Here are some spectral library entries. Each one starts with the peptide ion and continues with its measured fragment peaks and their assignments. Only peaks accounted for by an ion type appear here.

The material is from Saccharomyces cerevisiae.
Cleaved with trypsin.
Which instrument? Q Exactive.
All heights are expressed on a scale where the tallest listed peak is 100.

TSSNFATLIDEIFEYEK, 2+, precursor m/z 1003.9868
1470.724;42 [y12]
1399.691;100 [y11]
1298.633;38 [y10]
1185.562;50 [y9]
1072.469;52 [y8]
715.325;53 [y5]
568.256;31 [y4]
439.211;31 [y3]
215.137;29 [internal-TL]
187.143;30 [internal-TL-28]
Confidence: 99%

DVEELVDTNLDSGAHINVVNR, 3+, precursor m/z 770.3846
1181.605;34 [y11]
1066.566;30 [y10]
979.537;13 [y9]
862.431;27 [y16^2]
851.484;12 [y7]
812.897;13 [y15^2]
755.392;13 [y14^2]
714.424;24 [y6]
601.340;36 [y5]
586.268;23 [b5]
558.279;8 [a5]
533.789;7 [y10^2]
487.298;7 [y4]
473.185;48 [b4]
455.174;7 [b4-18]
388.227;10 [y3]
372.173;10 [internal-EEL]
354.166;11 [internal-EEL-18]
344.144;25 [b3]
331.123;7 [internal-DTN]
289.161;9 [y2]
259.091;41 [internal-EE]
243.132;9 [internal-EL]
231.096;7 [internal-EE-28]
228.133;6 [internal-NL]
215.138;13 [internal-EL-28]
215.102;58 [b2]
187.107;100 [a2]
175.119;24 [y1]
Confidence: 99%

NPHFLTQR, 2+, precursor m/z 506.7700
801.434;19 [y6]
664.375;100 [y5]
647.348;4 [y5-17]
517.308;49 [y4]
500.279;1 [y4-17]
498.257;5 [p-17^2]
497.762;4 [p-18^2]
449.747;6 [y7^2]
404.224;11 [y3]
401.221;71 [y6^2]
387.200;2 [y3-17]
349.162;4 [b3]
332.133;8 [b3-17]
331.150;16 [b3-18]
303.178;1 [y2]
285.134;21 [internal-HF]
257.139;19 [internal-HF-28]
235.119;7 [internal-PH]
207.124;2 [internal-PH-28]
195.076;12 [b2-17]
184.108;4 [a2]
175.119;13 [y1]
158.092;2 [y1-17]
112.087;1 [immonium R-17]
110.071;62 [immonium H]
84.045;1 [immonium Q-17]
Confidence: 99%

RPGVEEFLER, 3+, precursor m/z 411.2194
693.351;10 [y5]
668.334;17 [b6]
564.314;19 [y4]
539.291;16 [b5]
511.298;4 [a5]
417.246;24 [y3]
311.181;20 [b3]
304.160;17 [y2]
254.151;9 [internal-PGV]
209.127;7 [y3^2]
175.119;23 [y1]
120.081;100 [immonium F]
102.055;19 [immonium E]
86.097;64 [immonium L/I]
Confidence: 99%